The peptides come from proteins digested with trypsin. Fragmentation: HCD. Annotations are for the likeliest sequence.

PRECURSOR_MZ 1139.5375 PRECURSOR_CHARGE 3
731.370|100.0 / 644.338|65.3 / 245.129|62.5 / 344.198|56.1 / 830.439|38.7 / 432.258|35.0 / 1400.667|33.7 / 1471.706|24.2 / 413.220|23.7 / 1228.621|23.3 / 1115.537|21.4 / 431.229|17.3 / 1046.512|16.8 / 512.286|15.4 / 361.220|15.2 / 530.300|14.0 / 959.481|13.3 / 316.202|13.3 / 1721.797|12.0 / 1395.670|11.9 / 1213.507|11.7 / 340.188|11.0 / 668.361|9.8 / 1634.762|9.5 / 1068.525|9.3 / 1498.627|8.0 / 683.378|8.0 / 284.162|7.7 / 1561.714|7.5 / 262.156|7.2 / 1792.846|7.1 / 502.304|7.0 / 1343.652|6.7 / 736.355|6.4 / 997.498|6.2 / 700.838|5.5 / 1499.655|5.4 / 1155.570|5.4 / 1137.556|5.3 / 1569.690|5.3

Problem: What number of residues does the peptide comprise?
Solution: Peptide length = 32 residues.

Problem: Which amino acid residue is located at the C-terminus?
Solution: Arginine, symbol R.

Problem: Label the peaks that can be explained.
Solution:
m/z 245.13: int(PF)
m/z 284.16: b3
m/z 340.19: int(PEL)
m/z 344.20: y3-NH3
m/z 361.22: y3
m/z 413.22: b4-H2O
m/z 431.23: b4
m/z 432.26: y4
m/z 502.30: a5
m/z 512.29: b5-H2O
m/z 530.30: b5
m/z 644.34: y6
m/z 668.36: int(PELSLQ)
m/z 683.38: int(PFVPEL)
m/z 700.84: y14-H3PO4^2+
m/z 731.37: y7
m/z 736.36: y15-H3PO4^2+
m/z 830.44: y8
m/z 959.48: y9
m/z 1046.51: y10
m/z 1115.54: y11-H3PO4
m/z 1213.51: y11
m/z 1228.62: y12-H3PO4
m/z 1343.65: y13-H3PO4
m/z 1400.67: y14-H3PO4
m/z 1471.71: y15-H3PO4
m/z 1498.63: y14
m/z 1569.69: y15
m/z 1634.76: y16-H3PO4
m/z 1721.80: y17-H3PO4
m/z 1792.85: y18-H3PO4

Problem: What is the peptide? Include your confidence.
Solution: SVPFVPELSLQNSQASYAGDLS(ph)SEVSPDASVR
Reliability: 98%